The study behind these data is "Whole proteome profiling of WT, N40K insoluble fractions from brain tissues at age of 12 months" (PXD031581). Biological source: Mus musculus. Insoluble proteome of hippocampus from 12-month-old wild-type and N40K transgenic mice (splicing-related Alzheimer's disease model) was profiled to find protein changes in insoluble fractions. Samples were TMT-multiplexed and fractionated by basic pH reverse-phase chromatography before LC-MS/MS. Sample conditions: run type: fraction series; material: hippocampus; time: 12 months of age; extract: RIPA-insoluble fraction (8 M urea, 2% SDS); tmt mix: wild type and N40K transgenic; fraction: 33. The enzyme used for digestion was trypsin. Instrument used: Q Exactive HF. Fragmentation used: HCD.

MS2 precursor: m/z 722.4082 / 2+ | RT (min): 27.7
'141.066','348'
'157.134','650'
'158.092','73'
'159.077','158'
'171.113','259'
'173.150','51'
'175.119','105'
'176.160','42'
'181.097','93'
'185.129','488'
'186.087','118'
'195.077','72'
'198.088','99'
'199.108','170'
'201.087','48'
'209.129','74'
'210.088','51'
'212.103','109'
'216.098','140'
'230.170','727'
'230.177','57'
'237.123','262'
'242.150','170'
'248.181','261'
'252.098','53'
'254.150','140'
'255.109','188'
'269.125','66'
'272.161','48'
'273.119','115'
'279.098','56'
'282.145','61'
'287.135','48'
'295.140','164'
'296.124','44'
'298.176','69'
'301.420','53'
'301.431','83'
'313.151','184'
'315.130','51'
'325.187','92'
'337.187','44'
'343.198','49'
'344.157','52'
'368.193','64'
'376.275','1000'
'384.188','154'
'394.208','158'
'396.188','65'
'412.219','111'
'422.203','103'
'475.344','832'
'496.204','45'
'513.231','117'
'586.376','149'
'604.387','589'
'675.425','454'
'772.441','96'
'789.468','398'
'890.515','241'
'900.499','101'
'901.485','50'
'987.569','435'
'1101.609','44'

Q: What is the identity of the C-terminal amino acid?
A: Lysine, K.

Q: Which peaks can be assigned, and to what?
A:
  376.28 y1
  475.34 y2
  604.39 y3
  675.43 y4
  789.47 y5
  890.52 y6
  987.57 y7
  1101.61 y8
  185.13 b2
  242.15 b3
  343.20 b4
  586.38 y3-H2O
  772.44 y5-NH3
  325.19 b4-H2O
  157.13 a2
  141.07 internal GT-H2O
  158.09 internal NA-CO
  159.08 internal GT
  171.11 internal LG
  181.10 internal PT-H2O
  186.09 internal NA
  198.09 internal TN-H2O
  199.11 internal PT
  201.09 internal AE
  212.10 internal NP
  216.10 internal TN
  254.15 internal LGT-H2O
  255.11 internal GTN-H2O
  269.13 internal TNA-H2O
  272.16 internal LGT
  273.12 internal GTN
  287.14 internal TNA
  295.14 internal TNP-H2O
  313.15 internal TNP
  315.13 internal NAE
  384.19 internal PTNA
  513.23 internal PTNAE
  230.17 tag ion

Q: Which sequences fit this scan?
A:
#1 ALGTNPTNAEVK(tmt) (prob. 99%)

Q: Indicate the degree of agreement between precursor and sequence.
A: Using the theoretical m/z of 722.4039, one obtains an error of +6.0 ppm.